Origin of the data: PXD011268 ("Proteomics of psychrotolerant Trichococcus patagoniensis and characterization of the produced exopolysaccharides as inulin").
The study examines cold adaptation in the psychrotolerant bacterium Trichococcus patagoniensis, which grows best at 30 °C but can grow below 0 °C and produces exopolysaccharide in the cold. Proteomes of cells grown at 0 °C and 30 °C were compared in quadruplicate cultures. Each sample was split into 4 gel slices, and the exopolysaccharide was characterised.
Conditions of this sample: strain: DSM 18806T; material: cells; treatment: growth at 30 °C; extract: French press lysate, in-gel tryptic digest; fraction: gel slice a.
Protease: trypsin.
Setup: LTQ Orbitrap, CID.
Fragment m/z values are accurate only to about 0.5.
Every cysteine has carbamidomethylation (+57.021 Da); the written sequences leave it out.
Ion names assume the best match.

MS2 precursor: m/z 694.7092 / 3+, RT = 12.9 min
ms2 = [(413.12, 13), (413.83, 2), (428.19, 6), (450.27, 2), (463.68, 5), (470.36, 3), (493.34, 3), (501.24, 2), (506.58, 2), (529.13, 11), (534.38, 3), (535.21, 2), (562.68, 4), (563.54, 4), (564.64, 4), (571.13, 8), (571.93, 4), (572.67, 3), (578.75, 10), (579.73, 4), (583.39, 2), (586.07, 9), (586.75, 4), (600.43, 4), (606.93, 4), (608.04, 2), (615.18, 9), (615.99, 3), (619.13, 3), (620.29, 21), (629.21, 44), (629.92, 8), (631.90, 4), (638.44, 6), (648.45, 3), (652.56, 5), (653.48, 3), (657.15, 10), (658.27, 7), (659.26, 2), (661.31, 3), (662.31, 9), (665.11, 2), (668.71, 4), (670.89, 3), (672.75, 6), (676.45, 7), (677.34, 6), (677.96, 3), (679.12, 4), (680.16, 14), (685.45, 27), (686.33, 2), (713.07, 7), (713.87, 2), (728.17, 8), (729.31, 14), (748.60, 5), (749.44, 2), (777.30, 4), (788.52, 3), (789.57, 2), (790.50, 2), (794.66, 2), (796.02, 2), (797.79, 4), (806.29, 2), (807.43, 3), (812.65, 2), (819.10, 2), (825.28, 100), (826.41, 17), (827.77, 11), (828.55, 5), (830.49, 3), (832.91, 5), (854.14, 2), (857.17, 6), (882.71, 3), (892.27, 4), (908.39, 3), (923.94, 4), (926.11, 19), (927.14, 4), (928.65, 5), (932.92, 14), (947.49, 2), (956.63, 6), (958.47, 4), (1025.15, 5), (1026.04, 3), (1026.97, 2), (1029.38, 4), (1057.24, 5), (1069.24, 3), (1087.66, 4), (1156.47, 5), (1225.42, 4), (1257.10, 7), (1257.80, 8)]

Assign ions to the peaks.
586.07  y6
657.15  y7 +A
728.17  y8 +A
825.28  y9 +P
413.12  y9 2+
926.11  y10 +T
1225.42  y13 +AEV
827.77  y17 2+
428.19  b4
729.31  b7 +TEA
1156.47  b11
578.75  b11 2+
629.21  b12 2+ +T
932.92  b19 2+
620.29  b12-H2O 2+
529.13  b5 or b10 2+
826.41  y9 isotope
927.14  y10 isotope

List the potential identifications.
AVEKTEAKAEVTPAAPAAEAK
ID confidence: confident
Other contenders: nothing close

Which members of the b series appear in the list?
b4, b7, b11, b12 and b19.

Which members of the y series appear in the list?
y6, y7, y8, y9, y10, y13 and y17.

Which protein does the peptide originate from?
PTS system IIA component (Glc family) /PTS system IIB component (Glc family) /PTS system IIC component (Glc family) (C8U37_11112, A0A2T5IJD2), residues 552 to 572.